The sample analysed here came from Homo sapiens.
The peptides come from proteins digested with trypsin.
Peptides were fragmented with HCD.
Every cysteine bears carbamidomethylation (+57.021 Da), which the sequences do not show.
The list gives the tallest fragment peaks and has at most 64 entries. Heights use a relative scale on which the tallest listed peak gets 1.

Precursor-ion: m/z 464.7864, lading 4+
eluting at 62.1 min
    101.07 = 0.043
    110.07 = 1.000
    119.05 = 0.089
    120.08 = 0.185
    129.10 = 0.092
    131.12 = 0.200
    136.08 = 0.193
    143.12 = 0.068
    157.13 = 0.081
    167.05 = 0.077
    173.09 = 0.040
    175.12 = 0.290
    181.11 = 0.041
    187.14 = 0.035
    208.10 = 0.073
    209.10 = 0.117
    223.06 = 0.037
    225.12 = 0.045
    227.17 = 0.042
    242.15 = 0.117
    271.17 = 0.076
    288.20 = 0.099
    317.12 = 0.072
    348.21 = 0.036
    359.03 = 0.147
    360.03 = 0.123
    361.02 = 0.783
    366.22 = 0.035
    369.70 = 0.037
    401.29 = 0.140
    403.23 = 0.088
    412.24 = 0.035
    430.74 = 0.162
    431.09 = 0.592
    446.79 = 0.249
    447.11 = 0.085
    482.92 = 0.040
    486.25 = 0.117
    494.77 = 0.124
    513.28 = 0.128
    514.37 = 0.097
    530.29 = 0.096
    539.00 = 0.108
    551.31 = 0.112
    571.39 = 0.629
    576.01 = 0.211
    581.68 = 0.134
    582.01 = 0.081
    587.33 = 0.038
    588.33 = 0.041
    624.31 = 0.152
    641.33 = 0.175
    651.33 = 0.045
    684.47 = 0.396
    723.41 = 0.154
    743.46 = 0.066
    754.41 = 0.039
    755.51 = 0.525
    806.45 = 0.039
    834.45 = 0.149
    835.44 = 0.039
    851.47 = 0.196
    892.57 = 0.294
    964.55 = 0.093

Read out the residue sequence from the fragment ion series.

Precursor record: m/z 464.7864 | charge 4+ | neutral mass 1855.116 Da.

Reading from the C-terminal end, the y series starts at water plus a proton (19.018):
y1 175.12: +156.10 = R
y2 288.20: +113.08 = L/I
y3 401.29: +113.09 = L/I
y4 514.37: +113.08 = L/I
y5 571.39: +57.02 = G
y6 684.47: +113.08 = L/I
y7 755.51: +71.04 = A
y8 892.57: +137.06 = H
MH+ - last y ion: 963.55 = a gap, not read here

Take a proton (1.007) as the start and read the b series from the N-terminus:
b2 242.15: +241.14 = a gap that may be L/I + Q (this step gives no order)
b(n) 754.41: +512.26 = a gap, not read here
b(n) 851.47: +97.06 = P
b(n) 964.55: +113.08 = L/I

That gives <241.14><512.26>PLHALGLLLR; these steps do not settle the rest. Any L could be I.

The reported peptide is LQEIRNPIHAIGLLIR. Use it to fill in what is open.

241.14 Da is LQ, whose residues add up to 241.143.
512.26 Da is EIRN, whose residues add up to 512.271.
Its calculated mass is 1855.116 Da, and the precursor gives 1855.116.

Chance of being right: 99%
Annotation:
y1	175.12
y2	288.20
y3	401.29
y4	514.37
y5	571.39
y6	684.47
y7	755.51
y8	892.57
y8^2+	446.79
y13^2+	743.46
y14^3+	539.00
y15^3+	581.68
b2	242.15
b6	754.41
b7	851.47
b8	964.55
b9^2+	551.31
y2-NH3	271.17
b2-NH3	225.12
b7-NH3	834.45
int HA-CO	181.11
int HA	209.10
int LL	227.17
int EIRN	513.28
Q immonium	101.07
H immonium	110.07